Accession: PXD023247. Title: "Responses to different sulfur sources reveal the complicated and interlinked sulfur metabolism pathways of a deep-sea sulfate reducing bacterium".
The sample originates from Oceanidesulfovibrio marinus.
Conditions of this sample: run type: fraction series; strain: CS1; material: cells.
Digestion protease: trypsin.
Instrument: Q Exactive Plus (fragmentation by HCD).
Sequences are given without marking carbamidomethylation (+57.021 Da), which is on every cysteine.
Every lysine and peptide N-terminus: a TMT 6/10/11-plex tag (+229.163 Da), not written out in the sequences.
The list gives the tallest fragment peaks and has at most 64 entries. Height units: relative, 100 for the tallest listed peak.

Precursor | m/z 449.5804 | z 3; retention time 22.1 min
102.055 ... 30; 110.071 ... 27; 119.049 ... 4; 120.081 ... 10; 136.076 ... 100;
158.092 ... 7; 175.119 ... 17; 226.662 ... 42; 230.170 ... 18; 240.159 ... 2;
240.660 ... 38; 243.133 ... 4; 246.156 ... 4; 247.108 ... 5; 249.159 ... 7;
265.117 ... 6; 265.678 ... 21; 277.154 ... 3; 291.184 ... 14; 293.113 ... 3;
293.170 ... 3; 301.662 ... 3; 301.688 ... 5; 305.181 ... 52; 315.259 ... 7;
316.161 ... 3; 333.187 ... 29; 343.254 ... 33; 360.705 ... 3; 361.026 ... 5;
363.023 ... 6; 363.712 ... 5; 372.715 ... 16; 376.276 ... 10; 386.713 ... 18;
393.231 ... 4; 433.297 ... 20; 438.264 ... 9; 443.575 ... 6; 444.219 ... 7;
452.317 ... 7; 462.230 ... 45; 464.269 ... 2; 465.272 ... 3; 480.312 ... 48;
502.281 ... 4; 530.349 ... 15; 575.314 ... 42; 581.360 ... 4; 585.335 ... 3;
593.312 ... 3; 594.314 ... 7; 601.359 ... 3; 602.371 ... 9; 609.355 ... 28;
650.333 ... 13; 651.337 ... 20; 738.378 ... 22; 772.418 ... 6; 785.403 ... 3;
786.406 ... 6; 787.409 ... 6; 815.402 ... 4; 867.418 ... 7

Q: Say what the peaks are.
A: {"175.119": "y1", "246.156": "y2", "333.187": "y3", "462.230": "y4", "575.314": "y5", "738.378": "y6", "867.418": "y7", "343.254": "b1", "480.312": "b2", "240.660": "b2++", "609.355": "b3", "305.181": "b3++", "772.418": "b4", "386.713": "b4++", "158.092": "y1-NH3", "316.161": "y3-NH3", "444.219": "y4-H2O", "315.259": "a1", "452.317": "a2", "581.360": "a3", "443.575": "precursor-H2O+++", "243.133": "internal LE", "249.159": "internal YL-CO", "265.117": "internal EY-CO", "277.154": "internal YL", "293.113": "internal EY", "102.055": "Imm-E", "110.071": "Imm-H", "136.076": "Imm-Y", "230.170": "tag ion"}

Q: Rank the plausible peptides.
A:
  LHEYLESAR 0.99

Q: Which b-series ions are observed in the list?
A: b1, b2, b3 and b4.

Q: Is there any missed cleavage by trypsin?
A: None.

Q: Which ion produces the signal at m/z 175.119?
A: mz=175.119; ion=y1; description=the last residue (R), charge 1+